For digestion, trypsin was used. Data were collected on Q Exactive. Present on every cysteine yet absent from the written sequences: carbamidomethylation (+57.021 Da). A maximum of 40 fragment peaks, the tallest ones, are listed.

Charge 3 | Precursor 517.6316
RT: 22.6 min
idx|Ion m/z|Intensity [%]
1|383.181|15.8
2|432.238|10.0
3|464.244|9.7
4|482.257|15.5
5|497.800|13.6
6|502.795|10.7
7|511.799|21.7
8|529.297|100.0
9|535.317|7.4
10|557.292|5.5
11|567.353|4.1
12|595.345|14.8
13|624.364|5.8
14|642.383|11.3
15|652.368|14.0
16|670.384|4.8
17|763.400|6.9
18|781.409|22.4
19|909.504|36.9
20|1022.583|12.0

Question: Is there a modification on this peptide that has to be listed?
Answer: Yes, this peptide has cyclisation to pyroglutamate on the N-terminus.

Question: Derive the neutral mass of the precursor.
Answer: It comes to 1549.873 Da, via (m/z − 1.00728) × 3.

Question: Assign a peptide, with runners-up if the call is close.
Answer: [-17.0265]-QLKELGEKIPGEVK
Reliability: 99%
Runners-up: none

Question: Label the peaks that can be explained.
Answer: 432.238 y4, 529.297 y5, 642.383 y6, 535.317 y10 2+, 482.257 b4, 595.345 b5, 652.368 b6, 781.409 b7, 909.504 b8, 1022.583 b9, 511.799 b9 2+, 624.364 y6-H2O, 464.244 b4-H2O, 763.400 b7-H2O, 502.795 b9-H2O 2+, 567.353 a5

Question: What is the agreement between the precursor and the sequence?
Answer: theoretical_mz=517.6311; error=+0.9 ppm.